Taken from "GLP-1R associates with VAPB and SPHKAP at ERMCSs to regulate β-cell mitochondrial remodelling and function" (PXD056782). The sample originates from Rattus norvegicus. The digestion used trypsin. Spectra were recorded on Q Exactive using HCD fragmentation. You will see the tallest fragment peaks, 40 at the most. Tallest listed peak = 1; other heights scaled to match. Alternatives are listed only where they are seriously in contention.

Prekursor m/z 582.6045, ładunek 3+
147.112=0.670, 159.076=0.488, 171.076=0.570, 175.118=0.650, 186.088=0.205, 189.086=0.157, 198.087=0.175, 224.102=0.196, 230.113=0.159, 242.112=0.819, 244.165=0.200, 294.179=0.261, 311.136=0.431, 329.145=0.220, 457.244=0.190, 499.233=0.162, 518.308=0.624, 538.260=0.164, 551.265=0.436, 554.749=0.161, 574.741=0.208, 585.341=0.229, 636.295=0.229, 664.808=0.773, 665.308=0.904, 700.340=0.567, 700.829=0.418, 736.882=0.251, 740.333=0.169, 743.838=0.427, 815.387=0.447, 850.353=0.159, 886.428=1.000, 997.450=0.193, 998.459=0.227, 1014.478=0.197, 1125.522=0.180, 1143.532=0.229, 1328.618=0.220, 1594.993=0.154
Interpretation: ASTSAGGAEQADDKYFK (0.99)
Modified residues: none
Precursor mass error: +0.7 ppm
Share of listed intensity explained: 67%
Cleavages seen: 12 of 16
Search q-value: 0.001
Protein: Paternally-expressed gene 3 protein (Peg3, A0A8I5Y6D0)
Species: Rattus norvegicus
Precursor neutral mass: 1744.792 Da
Stretches of unproven order: A1-S2, S4-A5, G7-A8
Fragment matches:
147.112,y1
159.076,b2
171.076,internal-ST-H2O
186.088,internal-AGG
189.086,internal-ST
242.112,b3-H2O
294.179,y2
311.136,internal-YF
329.145,b4-H2O
457.244,y3
499.233,y8-NH3 2+
585.341,y4
636.295,y11 2+
664.808,y12 2+
665.308,y12 2+ M+1
743.838,y14 2+
815.387,y6
886.428,y7
997.450,y8-NH3
998.459,y8-NH3 M+1
1014.478,y8
1125.522,y9-H2O
1143.532,y9
1328.618,y12